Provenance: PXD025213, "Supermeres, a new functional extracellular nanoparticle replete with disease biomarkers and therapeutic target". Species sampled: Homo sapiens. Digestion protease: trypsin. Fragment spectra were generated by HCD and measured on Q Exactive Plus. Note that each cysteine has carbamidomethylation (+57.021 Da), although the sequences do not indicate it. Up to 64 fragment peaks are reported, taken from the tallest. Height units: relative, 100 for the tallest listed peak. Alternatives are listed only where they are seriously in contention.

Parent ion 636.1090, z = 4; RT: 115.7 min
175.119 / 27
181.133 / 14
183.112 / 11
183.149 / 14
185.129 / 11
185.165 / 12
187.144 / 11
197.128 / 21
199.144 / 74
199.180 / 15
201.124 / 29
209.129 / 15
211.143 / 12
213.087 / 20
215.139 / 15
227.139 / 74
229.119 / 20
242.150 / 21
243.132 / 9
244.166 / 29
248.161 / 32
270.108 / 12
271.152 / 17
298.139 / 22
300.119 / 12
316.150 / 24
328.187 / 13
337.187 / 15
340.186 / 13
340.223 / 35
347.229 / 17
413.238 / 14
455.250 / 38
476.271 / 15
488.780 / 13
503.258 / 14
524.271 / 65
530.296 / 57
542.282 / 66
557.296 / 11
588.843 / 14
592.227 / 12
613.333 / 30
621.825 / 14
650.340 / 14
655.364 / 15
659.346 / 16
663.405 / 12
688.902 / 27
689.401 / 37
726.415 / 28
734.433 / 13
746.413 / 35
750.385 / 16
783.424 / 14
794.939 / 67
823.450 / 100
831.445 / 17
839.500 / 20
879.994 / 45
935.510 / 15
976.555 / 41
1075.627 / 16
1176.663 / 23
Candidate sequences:
* [+42.0106]-ALLDSLQLGPDSLTVHLIHEVTK, 0.90
Mods: acetylation on the N-terminus | Chemical formula: C114H189N29O36 | Monoisotopic mass: 2540.3850 Da | Precursor mass error: +8.6 ppm | Share of listed intensity explained: 75% | Bonds covered: 19 of 22 | Protein: Neutral alpha-glucosidase AB (GANAB, Q14697) | Protein positions: 62-84 | Species: Homo sapiens | Observed mass: 2540.407 Da
Explained peaks:
183.11	internal-SL-H2O
187.14	internal-LT-CO
197.13	internal-LT-H2O
199.14	a2
201.12	internal-SL
209.13	b2-H2O
213.09	internal-PD
215.14	internal-LT
227.14	b2
229.12	internal-LD
242.15	internal-LQ
248.16	y2
270.11	internal-GPD
298.14	internal-LDS-H2O
300.12	internal-PDS
316.15	internal-LDS
340.22	b3
347.23	y3
455.25	b4
476.27	y4
488.78	y8 2+
524.27	b5-H2O
530.30	y14 3+
542.28	b5
588.84	y10 2+
613.33	y5
655.36	b6
688.90	y12 2+
689.40	y12 2+ M+1
726.42	y6
746.41	y13 2+
783.42	b7
794.94	y14 2+
823.45	y15 2+
839.50	y7
879.99	y16 2+
976.56	y8
1075.63	y9